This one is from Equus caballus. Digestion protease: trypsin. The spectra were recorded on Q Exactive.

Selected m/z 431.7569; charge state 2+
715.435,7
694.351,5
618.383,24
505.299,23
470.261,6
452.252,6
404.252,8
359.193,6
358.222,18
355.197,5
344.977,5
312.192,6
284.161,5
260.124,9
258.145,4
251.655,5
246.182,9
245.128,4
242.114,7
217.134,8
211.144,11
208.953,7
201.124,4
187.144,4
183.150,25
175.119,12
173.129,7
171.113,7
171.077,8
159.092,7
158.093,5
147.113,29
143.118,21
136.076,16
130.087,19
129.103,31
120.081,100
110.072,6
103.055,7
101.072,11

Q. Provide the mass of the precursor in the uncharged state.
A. From (m/z − 1.00728) × 2 we get 861.499 Da.

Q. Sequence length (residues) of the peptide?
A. 8 residues.

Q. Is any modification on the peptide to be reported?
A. No, nothing to report.

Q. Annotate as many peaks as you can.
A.
147.113	y1
246.182	y2
404.252	y4
505.299	y5
618.383	y6
715.435	y7
358.222	y7 2+
245.128	b2
129.103	y1-H2O
130.087	y1-NH3
217.134	a2
143.118	internal AV-CO
171.113	internal AV
183.150	internal PL-CO
211.144	internal PL
242.114	internal TSA-H2O
258.145	internal SAV
260.124	internal TSA
312.192	internal PLT
359.193	internal TSAV
470.261	internal PLTSA
120.081	imm F

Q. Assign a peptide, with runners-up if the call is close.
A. FPLTSAVK
Assignment confidence: 99%

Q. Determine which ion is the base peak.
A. m/z 120.081 is imm F: the immonium ion of phenylalanine.

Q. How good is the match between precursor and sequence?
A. m/z calculated: 431.7553. Resulting error: +3.8 ppm.

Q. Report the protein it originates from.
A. Chitinase-3-like protein 1 (CHI3L1, A0A3Q2LG11), residues 374 to 381.